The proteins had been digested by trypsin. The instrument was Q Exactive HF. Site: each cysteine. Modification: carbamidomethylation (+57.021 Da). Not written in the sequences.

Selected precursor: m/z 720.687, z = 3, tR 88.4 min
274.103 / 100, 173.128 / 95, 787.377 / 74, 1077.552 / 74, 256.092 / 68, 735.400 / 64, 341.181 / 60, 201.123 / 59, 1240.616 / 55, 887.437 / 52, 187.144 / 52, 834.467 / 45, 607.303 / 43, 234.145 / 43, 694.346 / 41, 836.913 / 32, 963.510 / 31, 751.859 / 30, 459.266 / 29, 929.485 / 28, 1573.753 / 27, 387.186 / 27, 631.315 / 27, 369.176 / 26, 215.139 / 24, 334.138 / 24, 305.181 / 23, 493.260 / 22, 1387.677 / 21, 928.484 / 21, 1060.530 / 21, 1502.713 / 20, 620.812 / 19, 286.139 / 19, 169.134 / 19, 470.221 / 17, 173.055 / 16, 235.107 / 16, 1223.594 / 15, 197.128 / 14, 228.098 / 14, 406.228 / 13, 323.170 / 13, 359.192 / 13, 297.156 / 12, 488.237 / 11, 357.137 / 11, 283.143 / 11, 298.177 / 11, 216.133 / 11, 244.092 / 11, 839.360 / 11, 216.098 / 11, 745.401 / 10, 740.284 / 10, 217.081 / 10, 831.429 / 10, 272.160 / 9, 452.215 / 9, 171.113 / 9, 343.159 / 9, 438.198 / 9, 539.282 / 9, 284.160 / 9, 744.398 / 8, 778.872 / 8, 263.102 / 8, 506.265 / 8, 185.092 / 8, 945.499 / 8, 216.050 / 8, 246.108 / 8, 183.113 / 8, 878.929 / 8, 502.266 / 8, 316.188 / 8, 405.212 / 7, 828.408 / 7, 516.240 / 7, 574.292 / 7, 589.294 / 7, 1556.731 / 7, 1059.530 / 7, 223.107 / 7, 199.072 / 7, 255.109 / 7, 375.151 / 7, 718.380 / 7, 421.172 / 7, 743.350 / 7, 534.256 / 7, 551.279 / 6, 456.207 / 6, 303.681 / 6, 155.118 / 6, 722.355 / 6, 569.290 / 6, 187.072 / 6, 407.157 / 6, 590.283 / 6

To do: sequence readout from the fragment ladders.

Neutral mass 2159.039 Da (precursor m/z 720.687, 3+).

From the C-terminus, the y series, with water plus one proton (19.018) as its origin:
y2 234.145: +215.127 = a gap that may be K + S (this step gives no order)
y3 305.181: +71.036 = A
y4 406.228: +101.047 = T
y5 493.260: +87.032 = S
y6 607.303: +114.043 = N
y7 735.400: +128.097 = K
y8 834.467: +99.067 = V
y9 963.510: +129.043 = E
y10 1077.552: +114.042 = N
y11 1240.616: +163.064 = Y
y12 1387.677: +147.061 = F
y13 1502.713: +115.036 = D
y14 1573.753: +71.040 = A
How far from the last y ion to MH+? 586.29 = unidentified residues

b ladder, read from the N-terminal end, beginning with a proton (1.007):
b2 173.055: +172.048 = a gap that may be D + G (this step gives no order)
b3 274.103: +101.048 = T
b4 387.186: +113.083 = L/I
b5 488.237: +101.051 = T

Joining the ladders at b 488.237 and y 1573.753: 99.06 = V

Together the steps give [gap 172.048]TLTVADFYNEVKNSTA[gap 215.127], with each open stretch written as its mass. L stands for leucine or isoleucine, which have the same mass.

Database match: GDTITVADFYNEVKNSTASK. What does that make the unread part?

172.048 Da is GD, whose residues add up to 172.048.
215.127 Da is SK, whose residues add up to 215.127.
The peptide's calculated mass is 2159.038 Da.

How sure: 99%
Labelled peaks: {"y2": 234.145, "y3": 305.181, "y4": 406.228, "y5": 493.260, "y6": 607.303, "y7": 735.400, "y8": 834.467, "y9": 963.510, "y10": 1077.552, "y10^2": 539.282, "y11": 1240.616, "y11^2": 620.812, "y12": 1387.677, "y12^2": 694.346, "y13": 1502.713, "y13^2": 751.859, "y14": 1573.753, "y14^2": 787.377, "y15^2": 836.913, "y16^2": 887.437, "b2": 173.055, "b3": 274.103, "b4": 387.186, "b5": 488.237, "y2-18": 216.133, "y6-18": 589.294, "y6-17": 590.283, "y9-18": 945.499, "y10-17": 1060.530, "y11-17": 1223.594, "y13-17^2": 743.350, "y14-17": 1556.731, "y16-17^2": 878.929, "b3-18": 256.092, "b4-18": 369.176, "b5-18": 470.221, "b6-18": 569.290, "a3": 246.108, "a4": 359.192, "int. VA": 171.113, "int. TV-28": 173.128, "int. TV-18": 183.113, "int. AD": 187.072, "int. TI-28": 187.144, "int. TI-18": 197.128, "int. DT-18": 199.072, "int. TV": 201.123, "int. TI": 215.139, "int. NE-28": 216.098, "int. DT": 217.081, "int. DF-28": 235.107, "int. NE": 244.092, "int. DF": 263.102, "int. TVA": 272.160, "int. VAD": 286.139, "int. TIT-18": 298.177, "int. TIT": 316.188, "int. ADF": 334.138, "int. NEV": 343.159, "int. YNE": 407.157}